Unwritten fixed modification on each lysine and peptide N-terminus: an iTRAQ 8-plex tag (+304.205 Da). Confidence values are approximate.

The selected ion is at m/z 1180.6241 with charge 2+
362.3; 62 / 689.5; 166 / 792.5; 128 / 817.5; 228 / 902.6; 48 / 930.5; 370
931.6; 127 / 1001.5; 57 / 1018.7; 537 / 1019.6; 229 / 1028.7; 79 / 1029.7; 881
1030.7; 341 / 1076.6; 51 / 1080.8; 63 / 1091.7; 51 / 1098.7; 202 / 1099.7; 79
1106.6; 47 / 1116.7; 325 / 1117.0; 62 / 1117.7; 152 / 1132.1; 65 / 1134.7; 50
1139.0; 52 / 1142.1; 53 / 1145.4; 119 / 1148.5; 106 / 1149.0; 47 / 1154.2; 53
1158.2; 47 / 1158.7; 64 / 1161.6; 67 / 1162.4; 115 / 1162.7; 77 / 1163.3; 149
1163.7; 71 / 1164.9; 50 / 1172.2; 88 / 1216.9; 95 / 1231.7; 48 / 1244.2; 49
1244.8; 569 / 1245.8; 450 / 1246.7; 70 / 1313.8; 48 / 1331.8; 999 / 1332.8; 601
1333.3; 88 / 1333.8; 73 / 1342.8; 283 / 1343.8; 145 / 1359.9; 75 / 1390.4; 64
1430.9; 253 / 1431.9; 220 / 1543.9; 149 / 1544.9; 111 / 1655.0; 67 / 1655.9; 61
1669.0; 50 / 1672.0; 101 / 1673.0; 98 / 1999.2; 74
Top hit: GPTEQLVSPEPEVYEILR (very likely)
Modified residues: only the fixed ones; Molecular formula: C99[13C]7H170N25[15N]O34; Theoretical neutral mass: 2359.2578 Da; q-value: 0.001; Order taken from the database: P2-E4, P9-E10, P11-E12, V13-R18
What each peak is:
| m/z | ion |
|---|---|
| 362.3 | b1 |
| 689.5 | b4 |
| 792.5 | y6 |
| 817.5 | b5 |
| 902.6 | a6 |
| 930.5 | b6 |
| 931.6 | b6 isotope |
| 1018.7 | y8 |
| 1019.6 | y8 isotope |
| 1029.7 | b7 |
| 1030.7 | b7 isotope |
| 1098.7 | b8-H2O |
| 1116.7 | b8 |
| 1244.8 | y10 |
| 1245.8 | y10 isotope |
| 1313.8 | y11-H2O |
| 1331.8 | y11 |
| 1332.8 | y11 isotope |
| 1342.8 | b10 |
| 1343.8 | b10 isotope |
| 1430.9 | y12 |
| 1431.9 | y12 isotope |
| 1543.9 | y13 |
| 1544.9 | y13 isotope |
| 1655.0 | y14-NH3 |
| 1655.9 | y14-NH3 isotope |
| 1672.0 | y14 |
| 1673.0 | y14 isotope |
| 1999.2 | y17 |

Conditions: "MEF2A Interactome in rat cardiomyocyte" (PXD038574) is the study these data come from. The analysed material came from Rattus norvegicus. The sample: strain: Sprague Dawley; material: primary neonatal cardiomyocytes; treatment: anti-Flag immunoprecipitation; medium: DMEM/F12 with 10% fetal bovine serum; mixed conditions: 3 Flag-MEF2A transfected and 3 non-transfected control IPs. The enzyme used for digestion was trypsin. Peptides were fragmented with CID and the spectra were recorded on Orbitrap Fusion. Fragment m/z values are accurate only to about 0.5.